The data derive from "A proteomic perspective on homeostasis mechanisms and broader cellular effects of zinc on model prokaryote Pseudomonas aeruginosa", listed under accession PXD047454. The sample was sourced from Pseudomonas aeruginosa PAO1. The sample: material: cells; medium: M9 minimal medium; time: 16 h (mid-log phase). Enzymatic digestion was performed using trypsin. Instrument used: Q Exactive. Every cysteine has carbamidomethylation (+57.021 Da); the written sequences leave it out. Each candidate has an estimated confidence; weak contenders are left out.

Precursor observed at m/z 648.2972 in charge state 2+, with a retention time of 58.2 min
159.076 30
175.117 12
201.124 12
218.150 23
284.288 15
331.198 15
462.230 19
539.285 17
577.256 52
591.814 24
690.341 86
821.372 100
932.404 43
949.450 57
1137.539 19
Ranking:
1. SASTQMLDESAR | 99%
Modified residues: none
Molecular formula: C50H86N16O22S
Monoisotopic mass: 1294.5823 Da
Intensity explained: 80%
Cleavages seen: 7 of 11
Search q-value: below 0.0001
Species: Pseudomonas aeruginosa
Fragment annotation: 159.076 (b2), 175.117 (y1), 462.230 (y4), 577.256 (y5), 690.341 (y6), 821.372 (y7), 932.404 (y8-NH3), 949.450 (y8), 1137.539 (y10)